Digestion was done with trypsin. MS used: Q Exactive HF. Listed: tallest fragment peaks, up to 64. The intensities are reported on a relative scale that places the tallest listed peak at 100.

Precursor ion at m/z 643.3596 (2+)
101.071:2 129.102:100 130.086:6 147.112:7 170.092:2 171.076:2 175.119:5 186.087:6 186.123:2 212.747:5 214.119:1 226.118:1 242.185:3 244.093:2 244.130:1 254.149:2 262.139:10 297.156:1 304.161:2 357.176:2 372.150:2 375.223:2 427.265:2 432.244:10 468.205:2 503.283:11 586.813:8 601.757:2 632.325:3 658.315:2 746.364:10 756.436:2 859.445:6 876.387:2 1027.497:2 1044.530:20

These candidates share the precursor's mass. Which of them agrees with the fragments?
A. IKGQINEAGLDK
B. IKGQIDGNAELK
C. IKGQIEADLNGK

Select A (IKGQINEAGLDK).

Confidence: 99%
Ion assignments:
101.071 Q immonium
129.102 y1-H2O
130.086 y1-NH3
147.112 y1
186.087 int(GQ)
186.123 int(KG)
242.185 b2
244.093 int(NE)
244.130 y2-H2O
262.139 y2
357.176 int(INE)
372.150 int(NEAG)
375.223 y3
427.265 b4
432.244 y4
503.283 y5
586.813 y11^2+
632.325 y6
746.364 y7
859.445 y8
1027.497 y10-NH3
1044.530 y10